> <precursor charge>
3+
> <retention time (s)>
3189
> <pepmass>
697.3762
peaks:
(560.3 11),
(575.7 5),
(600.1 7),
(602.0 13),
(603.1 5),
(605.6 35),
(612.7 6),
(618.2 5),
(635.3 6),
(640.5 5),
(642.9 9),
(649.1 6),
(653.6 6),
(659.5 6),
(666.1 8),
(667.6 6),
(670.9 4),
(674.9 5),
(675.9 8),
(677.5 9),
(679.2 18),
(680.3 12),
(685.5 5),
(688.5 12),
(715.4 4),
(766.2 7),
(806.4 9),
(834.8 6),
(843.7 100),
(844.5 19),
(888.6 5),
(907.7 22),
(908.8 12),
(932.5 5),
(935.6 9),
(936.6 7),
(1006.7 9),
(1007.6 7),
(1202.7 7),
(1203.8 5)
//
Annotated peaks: [(560.3, "y6"), (602.0, "y12^2+"), (605.6, "y17^3+"), (642.9, "b11^2+"), (659.5, "y7"), (666.1, "y13^2+"), (766.2, "b13^2+"), (806.4, "y8"), (843.7, "y16^2+"), (888.6, "b7"), (907.7, "y17^2+"), (935.6, "y9"), (936.6, "y9 M+1"), (1006.7, "y10"), (1007.6, "y10 M+1"), (1202.7, "y12"), (1203.8, "y12 M+1")]
Likeliest peptide: YLKPEEKPVAEFVVADGAK
Probability: 99%
PTMs: none | Elemental formula: C97H152N22O29 | Calculated mass: 2089.1096 Da | Mass error: -1.3 ppm | Share of listed intensity explained: 60% | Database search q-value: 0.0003 | Source protein: Desulfoferrodoxin (SAMN02745229_01306, A0A1M5XSY4) | Protein positions: 88-106 | Species: Butyrivibrio fibrisolvens | Observed mass: 2089.107 Da | Order not fixed by the main ion series: Y1-L2, P4-E6, P8-V9, V14-K19

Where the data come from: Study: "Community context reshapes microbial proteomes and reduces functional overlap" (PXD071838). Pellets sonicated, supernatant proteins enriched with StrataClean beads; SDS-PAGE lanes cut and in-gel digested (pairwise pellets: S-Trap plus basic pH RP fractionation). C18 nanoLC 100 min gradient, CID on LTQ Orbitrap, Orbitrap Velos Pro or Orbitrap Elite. The proteins had been digested by trypsin. Note that fragmentation was by CID. Fragments were measured at unit resolution, so match them within 0.5 m/z.